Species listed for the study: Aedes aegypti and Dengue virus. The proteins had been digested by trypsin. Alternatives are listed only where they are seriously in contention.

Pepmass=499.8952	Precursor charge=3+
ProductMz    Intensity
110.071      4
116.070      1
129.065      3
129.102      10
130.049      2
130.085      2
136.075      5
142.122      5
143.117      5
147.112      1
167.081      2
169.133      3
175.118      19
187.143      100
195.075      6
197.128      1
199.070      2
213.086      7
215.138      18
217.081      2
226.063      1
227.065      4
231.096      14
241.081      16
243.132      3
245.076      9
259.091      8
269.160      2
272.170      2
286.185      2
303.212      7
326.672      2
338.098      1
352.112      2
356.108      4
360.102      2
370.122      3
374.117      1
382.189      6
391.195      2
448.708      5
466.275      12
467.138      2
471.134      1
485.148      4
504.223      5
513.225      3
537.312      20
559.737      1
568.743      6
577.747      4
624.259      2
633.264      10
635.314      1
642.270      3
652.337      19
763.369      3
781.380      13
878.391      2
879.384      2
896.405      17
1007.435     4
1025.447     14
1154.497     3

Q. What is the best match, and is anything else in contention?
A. TLEEEDEDAYKR
Match probability: 99%

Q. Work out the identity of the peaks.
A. 136.075 is Imm-Y; 175.118 is y1; 187.143 is a2; 197.128 is b2-H2O; 215.138 is b2; 217.081 is ED-CO internal; 227.065 is ED-H2O internal; 231.096 is EE-CO internal; 241.081 is EE-H2O internal; 243.132 is LE internal; 245.076 is ED internal; 259.091 is EE internal; 269.160 is y4++; 286.185 is y2-NH3; 303.212 is y2; 326.672 is y5++; 356.108 is EED-H2O internal; 360.102 is DED internal; 374.117 is EED internal; 382.189 is y6-H2O++; 391.195 is y6++; 448.708 is y7++; 466.275 is y3; 504.223 is y8-H2O++; 513.225 is y8++; 537.312 is y4; 568.743 is y9-H2O++; 577.747 is y9++; 633.264 is y10-H2O++; 635.314 is y5-NH3; 642.270 is y10++; 652.337 is y5; 763.369 is y6-H2O; 781.380 is y6; 878.391 is y7-H2O; 879.384 is y7-NH3; 896.405 is y7; 1007.435 is y8-H2O; 1025.447 is y8; 1154.497 is y9